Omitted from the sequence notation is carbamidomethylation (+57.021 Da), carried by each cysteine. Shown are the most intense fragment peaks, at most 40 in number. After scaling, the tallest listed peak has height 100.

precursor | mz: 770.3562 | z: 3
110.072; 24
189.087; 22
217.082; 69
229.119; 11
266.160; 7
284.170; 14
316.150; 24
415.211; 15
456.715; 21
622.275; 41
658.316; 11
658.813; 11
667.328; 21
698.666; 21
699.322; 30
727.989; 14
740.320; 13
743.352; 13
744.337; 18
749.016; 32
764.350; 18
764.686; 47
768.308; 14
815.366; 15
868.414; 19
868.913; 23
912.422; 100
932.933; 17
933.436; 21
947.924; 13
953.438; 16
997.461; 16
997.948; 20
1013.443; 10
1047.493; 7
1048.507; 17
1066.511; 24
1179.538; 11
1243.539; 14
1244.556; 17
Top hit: SEVEEGHGKLPSM[+15.9949]PAAEEMHK (secure, 99%)
Modifications: oxidation on M13
Formula: C96H153N27O35S2
Intensity explained: 81%
Cleavages seen: 12 of 20
Organism: Homo sapiens
Measured neutral mass: 2308.047 Da
Peak labels:
110.072; 24 "immonium H"
189.087; 22 "a2+"
217.082; 69 "b2+"
229.119; 11 "int. EV"
266.160; 7 "y2-H2O+"
284.170; 14 "y2+"
316.150; 24 "b3+"
415.211; 15 "y3+"
456.715; 21 "y8++"
622.275; 41 "y11++"
658.316; 11 "?"
658.813; 11 "?"
667.328; 21 "?"
698.666; 21 "?"
699.322; 30 "b13++"
727.989; 14 "?"
740.320; 13 "a7+"
743.352; 13 "?"
744.337; 18 "y6+"
749.016; 32 "?"
764.350; 18 "prec-H2O+++"
764.686; 47 "prec-NH3+++"
768.308; 14 "b7+"
815.366; 15 "y7+"
868.414; 19 "y16++"
868.913; 23 "y16++ isotope"
912.422; 100 "y8+"
932.933; 17 "y17++"
933.436; 21 "y17++ isotope"
947.924; 13 "b18++"
953.438; 16 "b9+"
997.461; 16 "y18++"
997.948; 20 "?"
1013.443; 10 "b19++"
1047.493; 7 "?"
1048.507; 17 "b10-H2O+"
1066.511; 24 "b10+"
1179.538; 11 "y11-CH4SO+"
1243.539; 14 "y11+"
1244.556; 17 "?"

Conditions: The biological source of the sample is Homo sapiens. Proteolysis: trypsin. The fragmentation method was HCD.